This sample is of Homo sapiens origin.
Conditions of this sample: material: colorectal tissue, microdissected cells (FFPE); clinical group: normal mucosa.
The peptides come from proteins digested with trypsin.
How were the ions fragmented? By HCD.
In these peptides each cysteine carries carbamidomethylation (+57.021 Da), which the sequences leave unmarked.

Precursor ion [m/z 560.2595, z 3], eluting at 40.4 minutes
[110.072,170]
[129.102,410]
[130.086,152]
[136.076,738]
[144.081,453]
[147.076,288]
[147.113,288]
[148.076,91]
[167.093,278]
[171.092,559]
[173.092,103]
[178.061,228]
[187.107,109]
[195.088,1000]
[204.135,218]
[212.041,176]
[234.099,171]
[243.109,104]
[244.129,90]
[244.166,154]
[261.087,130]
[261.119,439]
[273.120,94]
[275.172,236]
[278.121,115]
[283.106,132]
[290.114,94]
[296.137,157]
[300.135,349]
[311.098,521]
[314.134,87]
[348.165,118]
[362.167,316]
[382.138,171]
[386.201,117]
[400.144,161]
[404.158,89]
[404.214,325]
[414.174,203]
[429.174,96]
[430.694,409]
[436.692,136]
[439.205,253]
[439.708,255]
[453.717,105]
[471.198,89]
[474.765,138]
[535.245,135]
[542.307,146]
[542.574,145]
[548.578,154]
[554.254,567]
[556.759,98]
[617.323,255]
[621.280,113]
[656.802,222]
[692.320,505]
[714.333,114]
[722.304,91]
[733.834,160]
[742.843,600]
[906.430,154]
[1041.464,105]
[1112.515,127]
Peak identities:
ion	m/z
y1+	147.11
y10+	1112.52
y10++	556.76
y11++	621.28
y12++	656.80
y13++	692.32
y14++	742.84
b2+	195.09
b3+	296.14
y1-H2O+	129.10
y1-NH3+	130.09
y14-H2O++	733.83
b14-H2O++	722.30
a2+	167.09
p-H2O+++	554.25
TAA internal	244.13
imm(H)	110.07
imm(Y)	136.08
Proposed peptide: GHTAAEASYARDACAK
Conf.: 90%
Not ruled out: -
Calculated monoisotopic mass: 1677.7529 Da
Mass error: +2.2 ppm
Intensity explained: 39%
From protein: Unconventional myosin-Ig (MYO1G, B0I1T2)
Position in protein: 342-357
Taxon: Homo sapiens
Observed mass: 1677.757 Da